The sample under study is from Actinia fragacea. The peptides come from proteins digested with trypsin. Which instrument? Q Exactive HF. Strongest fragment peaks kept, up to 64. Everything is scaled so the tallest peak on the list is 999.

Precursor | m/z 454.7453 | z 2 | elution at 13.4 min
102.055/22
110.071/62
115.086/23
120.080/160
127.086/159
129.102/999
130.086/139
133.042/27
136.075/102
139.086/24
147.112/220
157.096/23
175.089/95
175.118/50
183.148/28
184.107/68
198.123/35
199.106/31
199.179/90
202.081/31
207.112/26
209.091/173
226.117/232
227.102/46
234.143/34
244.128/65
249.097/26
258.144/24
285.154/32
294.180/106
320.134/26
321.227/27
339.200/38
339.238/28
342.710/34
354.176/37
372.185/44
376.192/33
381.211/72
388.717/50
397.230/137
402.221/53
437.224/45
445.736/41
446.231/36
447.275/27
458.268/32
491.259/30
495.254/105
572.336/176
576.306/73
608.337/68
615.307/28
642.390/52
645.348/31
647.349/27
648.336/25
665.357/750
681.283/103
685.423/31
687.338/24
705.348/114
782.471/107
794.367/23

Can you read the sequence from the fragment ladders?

The neutral mass is 907.476 Da for the 2+ precursor at m/z 454.7453.

The y series is read from the C-terminus and starts from water plus a proton (19.018):
y1 147.112: +128.094 = K
y2 294.180: +147.068 = F
y3 381.211: +87.031 = S
y4 495.254: +114.043 = N
y5 608.337: +113.083 = L/I
y6 665.357: +57.020 = G
Whole peptide (MH+) minus the last y ion: 243.13 = a mass that would fit D + K, or R + S

For the b series, read from the N-terminus and start from a proton (1.007):
b2 244.128: +243.121 = a mass that would fit D + K, or G + W, or R + S
b 615.307: +371.179 = an unresolved gap
Gap from the last b ion to MH+ - H2O: 275.17 = a mass that would fit F + K

These singly charged ions give only part of the sequence: {243.121}GLNSFK. Leu and Ile weigh the same, so both are written L.

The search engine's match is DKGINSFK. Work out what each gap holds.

DK weighs 243.122, for the gap of 243.121.
Calculated mass 907.476 Da; observed 907.476 Da.

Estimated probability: 99%
Interpreted peaks:
- 129.102: y1-H2O
- 665.357: y6
- 226.117: b2-H2O
- 147.112: y1
- 120.080: imm(F)
- 130.086: y1-NH3
- 397.230: y7^2
- 294.180: y2
- 495.254: y4
- 381.211: y3
- 608.337: y5
- 244.128: b2
- 388.717: y7-NH3^2
- 227.102: b2-NH3
- 372.185: int. GINS
- 445.736: precursor-H2O^2
- 446.231: precursor-NH3^2
- 285.154: int. GIN
- 202.081: int. NS
- 199.106: b4-NH3^2
- 615.307: b6
- 647.349: y6-H2O
- 648.336: y6-NH3